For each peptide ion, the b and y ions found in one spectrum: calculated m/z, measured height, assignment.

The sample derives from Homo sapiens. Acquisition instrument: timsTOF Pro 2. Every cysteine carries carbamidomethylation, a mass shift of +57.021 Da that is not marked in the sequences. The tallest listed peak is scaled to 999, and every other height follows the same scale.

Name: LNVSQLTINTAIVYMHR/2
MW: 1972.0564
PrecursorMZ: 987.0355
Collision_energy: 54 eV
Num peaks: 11
443.218 749 y(3)
542.293 907 b(5)
606.282 828 y(4)
655.377 999 b(6)
705.350 394 y(5)
818.434 959 y(6)
990.519 749 y(8)
1104.562 789 y(9)
1217.646 999 y(10)
1318.694 434 y(11)
1431.778 579 y(12)

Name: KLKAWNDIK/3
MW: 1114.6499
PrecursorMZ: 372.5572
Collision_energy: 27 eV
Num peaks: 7
260.197 637 y(2)
375.224 672 y(3)
489.267 999 y(4)
675.346 354 y(5)
746.383 477 y(6)
856.468 195 b(7)
874.478 212 y(7)

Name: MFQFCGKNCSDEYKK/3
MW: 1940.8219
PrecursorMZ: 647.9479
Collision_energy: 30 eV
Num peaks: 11
407.175 557 b(3)
554.243 734 b(4)
614.785 999 y(10)²⁺
630.752 778 b(10)²⁺
694.800 964 y(11)²⁺
768.334 654 y(12)²⁺
769.373 734 y(6)
771.295 504 b(6)
832.364 840 y(13)²⁺
899.390 654 b(7)
905.898 911 y(14)²⁺

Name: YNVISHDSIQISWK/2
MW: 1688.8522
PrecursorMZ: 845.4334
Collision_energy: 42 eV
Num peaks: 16
278.114 812 b(2)
333.192 702 y(2)
377.182 955 b(3)
420.224 604 y(3)
490.266 823 b(4)
533.308 626 y(4)
577.298 648 b(5)
714.357 692 b(6)
916.416 758 b(8)
976.510 999 y(8)
1029.500 768 b(9)
1113.569 801 y(9)
1157.559 472 b(10)
1200.601 922 y(10)
1313.685 680 y(11)
1357.675 922 b(12)

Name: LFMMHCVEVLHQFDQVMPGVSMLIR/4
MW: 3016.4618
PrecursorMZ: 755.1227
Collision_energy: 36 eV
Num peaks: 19
392.200 431 b(3)
436.755 901 y(8)²⁺
502.275 407 y(9)²⁺
532.328 304 y(4)
619.360 137 y(5)
660.300 264 b(5)
718.428 196 y(6)
763.359 137 b(12)²⁺
775.449 896 y(7)
836.893 348 b(13)²⁺
872.502 984 y(8)
894.407 377 b(14)²⁺
958.436 999 b(15)²⁺
1003.543 245 y(9)
1007.970 377 b(16)²⁺
1048.441 362 b(8)
1073.491 313 b(17)²⁺
1102.611 186 y(10)
1260.594 206 b(10)

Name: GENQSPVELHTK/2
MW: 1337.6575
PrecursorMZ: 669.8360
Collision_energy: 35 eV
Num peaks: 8
248.160 340 y(2)
385.219 474 y(3)
429.173 365 b(4)
498.303 199 y(4)
627.346 833 y(5)
841.369 429 b(8)
954.453 487 b(9)
1091.512 999 b(10)

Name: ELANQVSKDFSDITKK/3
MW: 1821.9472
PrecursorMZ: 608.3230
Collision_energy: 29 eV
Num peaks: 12
314.171 328 b(3)
541.298 449 y(9)²⁺
556.273 222 b(5)
584.814 283 y(10)²⁺
634.348 501 y(11)²⁺
698.378 251 y(12)²⁺
724.357 348 b(13)²⁺
742.373 247 b(7)
755.399 651 y(13)²⁺
790.918 999 y(14)²⁺
847.460 546 y(15)²⁺
1168.621 162 y(10)

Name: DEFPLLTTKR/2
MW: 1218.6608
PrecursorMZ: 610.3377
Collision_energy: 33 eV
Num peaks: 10
303.214 749 y(2)
392.145 777 b(3)
489.198 999 b(4)
505.309 675 y(4)
618.393 953 y(5)
731.477 611 y(6)
828.530 777 y(7)
917.461 305 b(8)
975.599 481 y(8)
1045.556 314 b(9)

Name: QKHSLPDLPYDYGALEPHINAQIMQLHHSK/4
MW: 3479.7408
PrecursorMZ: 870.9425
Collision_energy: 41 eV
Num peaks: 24
440.727 572 y(7)²⁺
508.263 291 y(4)
508.780 459 b(9)²⁺
621.347 377 y(5)
653.838 409 y(11)²⁺
749.405 277 y(6)
827.436 331 y(14)²⁺
849.928 195 b(15)²⁺
880.446 440 y(7)
891.957 450 y(15)²⁺
948.499 999 y(16)²⁺
984.018 241 y(17)²⁺
993.530 359 y(8)
1012.528 527 y(18)²⁺
1016.552 309 b(9)
1094.060 627 y(19)²⁺
1151.573 350 y(20)²⁺
1179.616 241 b(10)
1192.625 213 y(10)
1233.105 599 y(21)²⁺
1281.632 200 y(22)²⁺
1294.643 191 b(11)
1306.668 259 y(11)
1419.753 331 y(12)

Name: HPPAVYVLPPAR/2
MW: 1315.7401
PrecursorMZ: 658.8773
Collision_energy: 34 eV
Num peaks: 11
235.119 767 b(2)
403.209 272 b(4)
440.262 999 y(4)
553.346 416 y(5)
652.414 512 y(6)
815.477 408 y(7)
877.493 616 b(8)
914.546 88 y(8)
985.583 679 y(9)
1082.636 591 y(10)
1179.688 328 y(11)

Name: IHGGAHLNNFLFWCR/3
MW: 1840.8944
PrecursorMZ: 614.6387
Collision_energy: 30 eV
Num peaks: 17
251.150 663 b(2)
521.229 495 y(3)
531.267 383 b(10)²⁺
573.289 551 b(6)
587.809 868 b(11)²⁺
668.297 644 y(4)
686.373 747 b(7)
703.843 980 y(10)²⁺
754.383 486 b(13)²⁺
781.381 738 y(5)
796.383 999 y(13)²⁺
914.459 700 b(9)
928.450 635 y(6)
1042.493 448 y(7)
1061.528 663 b(10)
1156.536 644 y(8)
1269.620 990 y(9)

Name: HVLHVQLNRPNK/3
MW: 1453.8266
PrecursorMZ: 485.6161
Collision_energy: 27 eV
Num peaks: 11
487.278 626 b(4)
549.320 969 b(9)²⁺
553.315 999 y(9)²⁺
586.346 186 b(5)
609.857 708 y(10)²⁺
628.353 760 y(5)
659.391 611 y(11)²⁺
714.405 581 b(6)
741.437 574 y(6)
869.495 492 y(7)
968.564 798 y(8)

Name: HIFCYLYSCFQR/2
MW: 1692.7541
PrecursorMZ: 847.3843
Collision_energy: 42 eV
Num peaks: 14
251.150 999 b(2)
398.219 842 b(3)
558.249 725 b(4)
610.277 627 y(4)
697.309 607 y(5)
721.313 744 b(5)
834.397 754 b(6)
860.372 715 y(6)
973.456 548 y(7)
1136.519 676 y(8)
1244.523 98 b(9)
1296.550 509 y(9)
1443.618 411 y(10)
1556.703 607 y(11)

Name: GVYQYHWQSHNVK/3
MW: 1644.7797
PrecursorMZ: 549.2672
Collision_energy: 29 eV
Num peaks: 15
360.224 359 y(3)
497.283 260 y(4)
518.260 376 y(8)²⁺
584.315 284 y(5)
599.791 872 y(9)²⁺
643.789 414 b(10)²⁺
663.821 250 y(10)²⁺
700.810 260 b(11)²⁺
712.374 311 y(6)
745.352 999 y(11)²⁺
750.344 287 b(12)²⁺
898.453 175 y(7)
1035.512 164 y(8)
1149.511 75 b(9)
1198.575 65 y(9)